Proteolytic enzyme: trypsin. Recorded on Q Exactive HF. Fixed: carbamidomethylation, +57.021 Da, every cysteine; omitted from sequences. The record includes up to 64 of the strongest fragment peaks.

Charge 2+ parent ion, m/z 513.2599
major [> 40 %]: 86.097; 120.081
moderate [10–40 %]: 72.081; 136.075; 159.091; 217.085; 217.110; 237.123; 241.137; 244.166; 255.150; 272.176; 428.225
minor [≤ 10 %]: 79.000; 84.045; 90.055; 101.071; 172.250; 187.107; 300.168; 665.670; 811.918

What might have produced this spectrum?
WLQLTM(+15.99)FA
Match probability: 99%

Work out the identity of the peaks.
imm Q-17 (84.045) | imm L/I (86.097) | y1 (90.055) | imm Q (101.071) | imm F (120.081) | imm W (159.091) | y2 (237.123) | a2 (272.176) | b2 (300.168) | b3 (428.225)